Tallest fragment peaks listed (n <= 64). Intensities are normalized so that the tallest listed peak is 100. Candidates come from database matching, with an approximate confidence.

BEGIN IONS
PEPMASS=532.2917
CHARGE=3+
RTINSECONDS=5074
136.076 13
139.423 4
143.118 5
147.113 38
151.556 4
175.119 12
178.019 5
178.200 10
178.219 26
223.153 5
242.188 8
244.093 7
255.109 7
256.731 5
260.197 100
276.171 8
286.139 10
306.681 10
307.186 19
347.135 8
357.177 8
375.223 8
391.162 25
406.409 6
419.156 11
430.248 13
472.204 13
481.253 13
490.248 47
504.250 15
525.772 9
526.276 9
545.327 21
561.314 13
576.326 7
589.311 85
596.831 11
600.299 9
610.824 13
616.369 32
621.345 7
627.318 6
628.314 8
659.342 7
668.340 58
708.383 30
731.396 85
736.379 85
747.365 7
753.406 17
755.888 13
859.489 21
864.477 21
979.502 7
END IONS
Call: DRFAVFKDAGLDLK
Confidence: 99%
Competing matches: none close
Mods: none
Elemental formula: C73H115N19O21
Calculated monoisotopic mass: 1593.8515 Da
Precursor error: +1.1 ppm
Organism: Macaca mulatta
Order not shown by the fragments: D1-A4, G10-L11
Assignments: 147.113 = y1; 242.188 = y2-H2O; 244.093 = int(DAG); 255.109 = b2-NH3; 260.197 = y2; 276.171 = int(FK); 286.139 = int(GLD); 357.177 = int(DAGL); 375.223 = y3; 430.248 = y8++; 481.253 = b8-H2O++; 490.248 = b4; 525.772 = b9++; 526.276 = b9++ iso1; 545.327 = y5; 561.314 = a5; 589.311 = b5; 610.824 = b11++; 616.369 = y6; 659.342 = b12-H2O++; 668.340 = b12++; 708.383 = a6; 731.396 = y7; 736.379 = b6; 859.489 = y8; 864.477 = b7; 979.502 = b8

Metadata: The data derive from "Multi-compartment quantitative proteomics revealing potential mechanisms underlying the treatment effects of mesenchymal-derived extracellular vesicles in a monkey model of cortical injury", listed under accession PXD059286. The sample was obtained from Macaca mulatta. Sample details: material: depleted plasma; health: cortical injury of primary motor cortex; time: 14 days after injury (before second infusion). The digest was prepared with trypsin. The peptide ions were fragmented by HCD; the mass spectrometer was Orbitrap Fusion Lumos.